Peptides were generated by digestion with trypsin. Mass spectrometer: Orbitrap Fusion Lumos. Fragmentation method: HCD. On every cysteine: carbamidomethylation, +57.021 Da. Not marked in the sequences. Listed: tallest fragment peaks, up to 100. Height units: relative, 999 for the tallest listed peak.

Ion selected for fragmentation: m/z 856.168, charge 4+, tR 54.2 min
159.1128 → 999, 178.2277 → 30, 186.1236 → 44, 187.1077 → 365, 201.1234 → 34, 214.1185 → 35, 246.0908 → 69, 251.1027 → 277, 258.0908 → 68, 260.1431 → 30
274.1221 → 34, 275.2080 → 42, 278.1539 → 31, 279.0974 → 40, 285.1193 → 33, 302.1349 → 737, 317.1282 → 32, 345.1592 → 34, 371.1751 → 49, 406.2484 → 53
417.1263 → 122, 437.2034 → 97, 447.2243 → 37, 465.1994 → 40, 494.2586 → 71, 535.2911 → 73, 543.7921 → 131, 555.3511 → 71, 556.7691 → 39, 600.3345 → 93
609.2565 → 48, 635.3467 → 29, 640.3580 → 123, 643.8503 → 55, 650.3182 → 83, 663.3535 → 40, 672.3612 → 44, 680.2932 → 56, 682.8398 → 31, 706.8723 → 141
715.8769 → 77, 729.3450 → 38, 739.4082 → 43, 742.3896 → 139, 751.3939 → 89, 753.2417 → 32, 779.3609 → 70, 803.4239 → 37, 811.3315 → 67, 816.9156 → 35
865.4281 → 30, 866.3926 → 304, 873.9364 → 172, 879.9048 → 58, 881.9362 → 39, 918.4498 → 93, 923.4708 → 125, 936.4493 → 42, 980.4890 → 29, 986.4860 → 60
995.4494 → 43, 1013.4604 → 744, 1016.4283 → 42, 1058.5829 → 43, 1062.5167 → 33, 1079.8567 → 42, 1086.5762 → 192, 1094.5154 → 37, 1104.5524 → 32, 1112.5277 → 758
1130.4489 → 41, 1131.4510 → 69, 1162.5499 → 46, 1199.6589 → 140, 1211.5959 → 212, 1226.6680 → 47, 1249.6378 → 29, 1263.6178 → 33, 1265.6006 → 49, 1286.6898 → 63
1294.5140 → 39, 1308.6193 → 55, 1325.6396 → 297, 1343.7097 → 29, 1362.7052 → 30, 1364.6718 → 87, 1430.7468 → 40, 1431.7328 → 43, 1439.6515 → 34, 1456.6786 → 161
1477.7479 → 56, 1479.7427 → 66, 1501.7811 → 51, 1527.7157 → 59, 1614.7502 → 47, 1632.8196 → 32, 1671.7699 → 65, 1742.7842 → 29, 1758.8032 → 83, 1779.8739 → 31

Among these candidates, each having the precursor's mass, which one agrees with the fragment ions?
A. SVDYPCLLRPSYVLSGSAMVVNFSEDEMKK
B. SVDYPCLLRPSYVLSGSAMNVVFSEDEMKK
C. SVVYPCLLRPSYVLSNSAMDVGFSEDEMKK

Choice B, SVDYPCLLRPSYVLSGSAMNVVFSEDEMKK. The b and y ion matches total 20 for A, 23 for B and 8 for C.

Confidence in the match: 99%
Peak identities:
m/z 159.1128: a2
m/z 1112.5277: y9
m/z 1013.4604: y8
m/z 302.1349: b3
m/z 187.1077: b2
m/z 866.3926: y7
m/z 1325.6396: y11
m/z 251.1027: int(SY)
m/z 1211.5959: y10
m/z 1456.6786: y12
m/z 640.3580: int(PCLLR)
m/z 437.2034: a4
m/z 650.3182: y5
m/z 1758.8032: y16
m/z 535.2911: y4
m/z 779.3609: y6
m/z 246.0908: int(MN)
m/z 258.0908: int(PC)
m/z 1671.7699: y15
m/z 986.4860: y26^3
m/z 1527.7157: y13
m/z 879.9048: y16^2
m/z 1308.6193: y11-NH3
m/z 406.2484: y3
m/z 371.1751: int(PCL)
m/z 1614.7502: y14
m/z 186.1236: int(NV-CO)
m/z 995.4494: y8-H2O
m/z 936.4493: y17^2
m/z 275.2080: y2
m/z 279.0974: int(DY)
m/z 465.1994: b4
m/z 556.7691: y9^2
m/z 447.2243: int(PSYV)
m/z 1094.5154: y9-H2O
m/z 214.1185: int(NV)
m/z 345.1592: int(MNV)
m/z 201.1234: int(LS)
m/z 1439.6515: y12-NH3
m/z 274.1221: int(CL)
m/z 1104.5524: b9
m/z 317.1282: int(AMN)
m/z 260.1431: int(MK)